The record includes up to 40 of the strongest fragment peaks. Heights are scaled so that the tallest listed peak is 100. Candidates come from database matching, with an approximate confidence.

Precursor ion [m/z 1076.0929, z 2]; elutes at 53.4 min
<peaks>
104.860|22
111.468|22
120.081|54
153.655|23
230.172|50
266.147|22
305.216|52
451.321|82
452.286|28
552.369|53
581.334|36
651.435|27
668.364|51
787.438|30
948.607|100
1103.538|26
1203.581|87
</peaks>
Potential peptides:
1. (+304.21)-FESFC(+57.02)LDPSLVTK(+304.21) | 99%
Mods: a TMTpro tag on the N-terminus, carbamidomethylation on C5 and a TMTpro tag on K13
Calculated mass: 2150.1579 Da
From protein: Signal recognition particle subunit SRP68 (Srp68, Q8BMA6)
Position in protein: 556-568
Species: Mus musculus
Precursor neutral mass: 2150.171 Da
Ion assignments:
<peaks>
104.860|22 n/a
111.468|22 n/a
120.081|54 Imm-F
153.655|23 n/a
230.172|50 n/a
266.147|22 n/a
305.216|52 whole tag
451.321|82 y1
452.286|28 b1
552.369|53 y2
581.334|36 b2
651.435|27 y3
668.364|51 b3
787.438|30 n/a
948.607|100 y6
1103.538|26 n/a
1203.581|87 b7
</peaks>

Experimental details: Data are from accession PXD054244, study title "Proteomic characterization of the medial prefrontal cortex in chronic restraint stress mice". The sample material stems from Mus musculus. Sample details: material: medial prefrontal cortex. The enzyme used for digestion was trypsin. Measured on Orbitrap Fusion Lumos.